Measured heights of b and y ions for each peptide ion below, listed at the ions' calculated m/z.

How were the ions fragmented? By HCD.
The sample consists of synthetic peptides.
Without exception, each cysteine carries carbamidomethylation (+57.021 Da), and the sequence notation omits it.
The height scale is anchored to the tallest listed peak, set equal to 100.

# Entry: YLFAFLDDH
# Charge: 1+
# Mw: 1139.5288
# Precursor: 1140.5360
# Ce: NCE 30
"mz","rel_int (%)","ion"
"156.077","100","y_1"
"271.104","76","y_2"
"277.155","55","b_2"
"386.131","96","y_3"
"424.223","70","b_3"
"495.260","58","b_4"
"499.215","65","y_4"
"646.283","64","y_5"
"864.389","35","y_7"
$$$$

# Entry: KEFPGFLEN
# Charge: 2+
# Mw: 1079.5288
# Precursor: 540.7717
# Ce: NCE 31
"mz","rel_int (%)","ion"
"133.061","100","y_1"
"258.145","10","b_2"
"262.103","17","y_2"
"353.682","2","b_6++"
"375.187","9","y_3"
"405.213","46","b_3"
"502.266","3","b_4"
"522.256","2","y_4"
"559.287","24","b_5"
"676.330","35","y_6"
"706.356","89","b_6"
"819.440","58","b_7"
"823.398","3","y_7"
"948.483","34","b_8"
$$$$

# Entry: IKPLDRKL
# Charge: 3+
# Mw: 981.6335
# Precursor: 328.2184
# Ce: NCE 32
"mz","rel_int (%)","ion"
"132.102","3","y_1"
"208.653","3","y_3++"
"242.186","1","b_2"
"260.197","5","y_2"
"322.708","3","y_5++"
"362.229","2","b_6++"
"371.235","36","y_6++"
"416.298","25","y_3"
"426.277","2","b_7++"
"435.282","5","y_7++"
"531.325","64","y_4"
"644.409","100","y_5"
"723.451","1","b_6"
"741.462","47","y_6"
$$$$

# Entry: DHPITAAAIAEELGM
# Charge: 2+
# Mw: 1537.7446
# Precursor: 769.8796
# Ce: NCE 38
"mz","rel_int (%)","ion"
"150.058","12","y_1"
"207.080","16","y_2"
"253.093","20","b_2"
"320.164","6","y_3"
"350.146","5","b_3"
"353.680","6","b_7++"
"389.198","23","b_8++"
"445.740","21","b_9++"
"463.230","10","b_4"
"481.259","10","b_10++"
"564.278","6","b_5"
"635.315","10","b_6"
"706.352","33","b_7"
"777.389","100","b_8"
"890.473","35","b_9"
"961.510","15","b_10"
"1090.553","10","b_11"
"1219.595","7","b_12"
$$$$

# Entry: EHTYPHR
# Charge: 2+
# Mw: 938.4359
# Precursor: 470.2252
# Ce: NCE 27
"mz","rel_int (%)","ion"
"175.119","34","y_1"
"267.109","57","b_2"
"312.178","8","y_2"
"368.156","10","b_3"
"405.704","22","y_6++"
"409.231","86","y_3"
"531.220","2","b_4"
"572.294","43","y_4"
"673.342","100","y_5"
"765.331","2","b_6"
$$$$

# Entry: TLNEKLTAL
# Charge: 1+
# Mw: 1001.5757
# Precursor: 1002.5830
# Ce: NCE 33
"mz","rel_int (%)","ion"
"203.139","2","y_2"
"215.139","24","b_2"
"304.187","1","y_3"
"329.182","35","b_3"
"458.225","55","b_4"
"545.366","21","y_5"
"586.320","33","b_5"
"674.408","7","y_6"
"699.404","100","b_6"
"788.451","7","y_7"
"800.451","38","b_7"
"871.488","21","b_8"
$$$$

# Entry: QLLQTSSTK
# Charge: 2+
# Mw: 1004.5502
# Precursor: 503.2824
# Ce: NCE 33
"mz","rel_int (%)","ion"
"147.113","86","y_1"
"242.150","28","b_2"
"248.160","17","y_2"
"326.169","8","y_6++"
"335.193","17","y_3"
"355.234","13","b_3"
"382.711","8","y_7++"
"422.225","32","y_4"
"523.272","72","y_5"
"651.331","62","y_6"
"758.404","7","b_7"
"764.415","100","y_7"
"877.499","26","y_8"
$$$$

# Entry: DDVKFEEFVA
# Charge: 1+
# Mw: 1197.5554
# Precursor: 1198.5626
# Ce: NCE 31
"mz","rel_int (%)","ion"
"231.061","16","b_2"
"330.130","49","b_3"
"458.225","29","b_4"
"605.293","100","b_5"
"734.336","66","b_6"
"863.378","47","b_7"
"869.440","19","y_7"
"968.509","12","y_8"
"1010.447","39","b_8"
"1109.515","21","b_9"
$$$$

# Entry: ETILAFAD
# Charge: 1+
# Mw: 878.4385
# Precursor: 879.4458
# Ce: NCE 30
"mz","rel_int (%)","ion"
"205.082","26","y_2"
"231.098","32","b_2"
"344.182","100","b_3"
"352.150","13","y_3"
"457.266","44","b_4"
"528.303","45","b_5"
$$$$

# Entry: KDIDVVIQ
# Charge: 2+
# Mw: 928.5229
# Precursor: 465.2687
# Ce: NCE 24
"mz","rel_int (%)","ion"
"147.076","100","y_1"
"244.129","2","b_2"
"260.160","42","y_2"
"335.692","2","b_6++"
"357.213","5","b_3"
"359.229","4","y_3"
"392.234","2","b_7++"
"472.240","4","b_4"
"571.309","18","b_5"
"670.377","61","b_6"
"783.461","65","b_7"
$$$$

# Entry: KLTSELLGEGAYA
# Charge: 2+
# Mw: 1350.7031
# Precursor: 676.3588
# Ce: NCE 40
"mz","rel_int (%)","ion"
"242.186","12","b_2"
"253.118","100","y_2"
"343.234","13","b_3"
"430.266","3","b_4"
"559.309","17","b_5"
"672.393","42","b_6"
"785.477","27","b_7"
"842.498","24","b_8"
"971.541","6","b_9"
"1028.562","19","b_10"
"1099.599","13","b_11"
$$$$

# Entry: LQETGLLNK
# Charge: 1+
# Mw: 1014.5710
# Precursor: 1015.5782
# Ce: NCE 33
"mz","rel_int (%)","ion"
"147.113","18","y_1"
"242.150","97","b_2"
"261.156","98","y_2"
"371.193","45","b_3"
"374.240","100","y_3"
"487.324","28","y_4"
"529.262","70","b_5"
"544.345","70","y_5"
"642.346","74","b_6"
"645.393","96","y_6"
"755.430","16","b_7"
"774.436","59","y_7"
$$$$

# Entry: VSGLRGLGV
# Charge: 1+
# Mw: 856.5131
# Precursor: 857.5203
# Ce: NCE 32
"mz","rel_int (%)","ion"
"187.108","2","b_2"
"244.129","5","b_3"
"357.213","4","b_4"
"501.314","4","y_5"
"513.314","28","b_5"
"570.336","3","b_6"
"614.398","2","y_6"
"671.420","3","y_7"
"683.420","3","b_7"
"740.441","9","b_8"
"758.452","100","y_8"
$$$$

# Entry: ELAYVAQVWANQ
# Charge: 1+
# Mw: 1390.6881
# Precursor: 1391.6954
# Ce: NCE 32
"mz","rel_int (%)","ion"
"147.076","9","y_1"
"243.134","24","b_2"
"261.119","38","y_2"
"314.171","100","b_3"
"332.156","12","y_3"
"477.234","69","b_4"
"518.236","18","y_4"
"576.303","74","b_5"
"617.304","8","y_5"
"647.340","48","b_6"
"775.398","65","b_7"
"874.467","40","b_8"
"1060.546","9","b_9"
"1131.583","23","b_10"
$$$$